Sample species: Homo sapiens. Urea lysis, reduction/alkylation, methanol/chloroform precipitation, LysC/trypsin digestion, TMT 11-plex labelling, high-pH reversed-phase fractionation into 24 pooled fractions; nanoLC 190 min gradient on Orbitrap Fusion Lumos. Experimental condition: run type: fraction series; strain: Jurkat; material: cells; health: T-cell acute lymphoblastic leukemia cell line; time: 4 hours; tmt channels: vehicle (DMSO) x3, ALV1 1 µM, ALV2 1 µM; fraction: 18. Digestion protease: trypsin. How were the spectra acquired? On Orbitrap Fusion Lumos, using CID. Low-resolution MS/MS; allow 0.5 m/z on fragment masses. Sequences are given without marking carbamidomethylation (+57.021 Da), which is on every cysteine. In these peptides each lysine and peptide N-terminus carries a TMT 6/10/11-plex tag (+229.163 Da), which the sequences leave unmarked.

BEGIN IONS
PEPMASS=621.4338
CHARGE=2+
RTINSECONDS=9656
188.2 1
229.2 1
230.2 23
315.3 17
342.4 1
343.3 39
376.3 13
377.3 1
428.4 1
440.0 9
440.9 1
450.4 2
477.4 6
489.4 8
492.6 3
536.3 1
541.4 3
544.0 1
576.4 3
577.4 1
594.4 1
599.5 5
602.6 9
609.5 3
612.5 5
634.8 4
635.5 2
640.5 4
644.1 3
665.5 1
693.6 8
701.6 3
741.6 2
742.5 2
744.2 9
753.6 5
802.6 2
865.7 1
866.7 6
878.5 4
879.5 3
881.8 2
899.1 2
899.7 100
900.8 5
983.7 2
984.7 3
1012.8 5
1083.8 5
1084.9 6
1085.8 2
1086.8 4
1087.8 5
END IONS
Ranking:
* LPTVLLK [90%]
* LPTVLIK [10%]
Mass alone cannot separate the I and L versions.
Chemical formula: C54[13C]8H110N10[15N]2O13; Monoisotopic mass: 1240.8524 Da; Explained intensity: 60%; Bond coverage: 6 of 6; Order not shown by the fragments: none
Annotation under the best match:
376.3 → y1
489.4 → y2
602.6 → y3
701.6 → y4
802.6 → y5
899.7 → y6
450.4 → y6 2+
343.3 → b1
541.4 → b3
640.5 → b4
753.6 → b5
866.7 → b6
315.3 → a1
377.3 → y1 iso1
900.8 → y6 iso1